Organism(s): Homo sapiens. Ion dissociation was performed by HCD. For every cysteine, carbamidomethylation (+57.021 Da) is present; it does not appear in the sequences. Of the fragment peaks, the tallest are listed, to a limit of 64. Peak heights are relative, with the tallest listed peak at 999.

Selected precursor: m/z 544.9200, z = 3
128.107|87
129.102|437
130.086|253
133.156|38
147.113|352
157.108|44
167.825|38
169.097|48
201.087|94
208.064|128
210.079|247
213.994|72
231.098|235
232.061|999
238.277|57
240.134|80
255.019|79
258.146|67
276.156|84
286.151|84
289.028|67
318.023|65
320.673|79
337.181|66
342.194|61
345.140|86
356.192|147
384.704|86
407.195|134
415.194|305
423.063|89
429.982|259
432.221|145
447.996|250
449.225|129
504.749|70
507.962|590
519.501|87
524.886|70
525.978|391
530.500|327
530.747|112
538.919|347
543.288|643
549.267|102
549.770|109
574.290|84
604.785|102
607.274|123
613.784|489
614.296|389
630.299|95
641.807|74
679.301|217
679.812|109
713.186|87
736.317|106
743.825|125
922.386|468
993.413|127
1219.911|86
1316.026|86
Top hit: REEKPAGEEAEMEK
ID confidence: fairly confident
Elemental formula: C66H109N19O27S
Theoretical neutral mass: 1631.7461 Da
Precursor error: -4.9 ppm
Share of listed intensity explained: 47%
Source protein: CapZ-interacting protein (RCSD1, Q6JBY9)
Residues the ladder does not order: R1-E2
Ion assignments:
y1-H2O+ 129.102
y1-NH3+ 130.086
y1+ 147.113
internal-PA 169.097
internal-EA 201.087
y2-H2O+ 258.146
y2+ 276.156
b2+ 286.151
b5++ 320.673
b6++ 356.192
b7++ 384.704
y3+ 407.195
b3+ 415.194
b8++ 449.225
precursor-H2O+++ 538.919
b4+ 543.288
b10++ 549.267
b10++ 13C 549.770
b11-H2O++ 604.785
y5+ 607.274
b11++ 613.784
b12++ 679.301
y6+ 736.317
b13++ 743.825
y8+ 922.386
y9+ 993.413